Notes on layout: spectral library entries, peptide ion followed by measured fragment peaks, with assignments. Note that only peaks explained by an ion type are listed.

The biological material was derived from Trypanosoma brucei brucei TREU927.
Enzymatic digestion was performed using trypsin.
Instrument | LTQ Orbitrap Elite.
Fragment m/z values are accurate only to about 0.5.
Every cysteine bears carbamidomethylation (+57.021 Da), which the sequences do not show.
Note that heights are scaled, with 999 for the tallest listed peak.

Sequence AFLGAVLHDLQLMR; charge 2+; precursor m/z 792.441
389.2 (52) b4
419.3 (55) y3
432.4 (109) a5
443.3 (56) b5-17
460.3 (164) b5
531.4 (107) a6
547.3 (114) y4
559.4 (197) b6
598.4 (68) y10^2+
626.8 (176) y11^2+
660.4 (319) y5
661.4 (53) y5 iso1
672.5 (87) b7
683.7 (443) y12^2+
757.4 (101) y6-18
775.4 (496) y6
776.5 (173) y6 iso1
783.6 (65) p-18^2+
809.4 (69) b8
912.5 (999) y7
913.6 (371) y7 iso1
924.5 (155) b9
925.5 (42) b9 iso1
1025.6 (871) y8
1026.7 (259) y8 iso1
1037.7 (84) b10
1124.6 (312) y9
1125.7 (233) y9 iso1
1165.7 (62) b11
1166.7 (43) b11 iso1
1195.8 (58) y10
1252.8 (152) y11
1253.8 (97) y11 iso1
1278.8 (56) b12
1409.9 (47) b13
Certainty: 99%

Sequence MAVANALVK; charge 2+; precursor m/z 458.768
130.0 (30) y1-17
147.2 (33) y1
175.1 (318) a2
185.1 (62) b2-18
203.0 (615) b2
246.2 (43) y2
274.2 (26) a3
302.1 (335) b3
357.9 (104) y7^2+
359.1 (58) y3
373.3 (80) b4
430.3 (36) y4
487.3 (26) b5
544.4 (188) y5
545.3 (57) y5 iso1
615.4 (549) y6
616.4 (191) y6 iso1
654.4 (22) b7-17
671.4 (21) b7
714.5 (999) y7
715.5 (313) y7 iso1
770.5 (54) b8
785.5 (226) y8
786.5 (110) y8 iso1
Certainty: 99%